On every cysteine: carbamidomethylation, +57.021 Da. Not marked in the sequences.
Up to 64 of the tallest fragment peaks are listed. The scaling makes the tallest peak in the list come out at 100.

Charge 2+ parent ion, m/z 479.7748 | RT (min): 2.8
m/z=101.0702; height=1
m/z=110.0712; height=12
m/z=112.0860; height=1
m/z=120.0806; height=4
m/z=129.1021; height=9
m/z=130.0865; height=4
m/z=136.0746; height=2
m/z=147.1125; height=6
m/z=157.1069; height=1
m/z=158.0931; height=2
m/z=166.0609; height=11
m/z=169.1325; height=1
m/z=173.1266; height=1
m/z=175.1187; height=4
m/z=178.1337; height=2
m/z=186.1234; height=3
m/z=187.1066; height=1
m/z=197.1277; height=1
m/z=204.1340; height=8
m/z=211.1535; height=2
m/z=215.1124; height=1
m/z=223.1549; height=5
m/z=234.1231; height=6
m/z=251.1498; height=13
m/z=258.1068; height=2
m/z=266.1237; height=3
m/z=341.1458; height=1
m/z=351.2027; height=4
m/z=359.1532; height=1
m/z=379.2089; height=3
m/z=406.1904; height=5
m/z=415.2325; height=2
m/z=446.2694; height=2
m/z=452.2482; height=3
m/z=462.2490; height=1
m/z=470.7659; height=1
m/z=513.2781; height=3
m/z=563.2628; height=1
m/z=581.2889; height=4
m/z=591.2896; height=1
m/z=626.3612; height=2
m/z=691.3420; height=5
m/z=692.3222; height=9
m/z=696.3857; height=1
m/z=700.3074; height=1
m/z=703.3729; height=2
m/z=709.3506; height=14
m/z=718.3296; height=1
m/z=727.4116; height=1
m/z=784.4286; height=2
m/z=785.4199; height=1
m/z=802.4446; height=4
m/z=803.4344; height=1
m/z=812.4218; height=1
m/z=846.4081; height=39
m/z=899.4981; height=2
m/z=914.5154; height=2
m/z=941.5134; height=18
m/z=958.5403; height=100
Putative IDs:
  RVQELTGR (90%)
Modifications: none; Formula: C39H71N15O13; Matched intensity: 37%; Bonds covered: 6 of 7; Stretches of unproven order: Q3-E4
Assignments:
| m/z | ion |
|---|---|
| 175.12 | y(1) |
| 446.27 | y(4) |
| 703.37 | y(6) |
| 802.44 | y(7) |
| 513.28 | b(4) |
| 626.36 | b(5) |
| 727.41 | b(6) |
| 784.43 | b(7) |
| 157.11 | y(1)-18 |
| 158.09 | y(1)-17 |
| 215.11 | y(2)-17 |
| 785.42 | y(7)-17 |
| 470.77 | precursor-18^2+ |
| 958.54 | precursor |
| 101.07 | imm(Q) |
| 112.09 | imm(R-17) |

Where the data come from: Digested with trypsin. These spectra were measured on Orbitrap Fusion Lumos.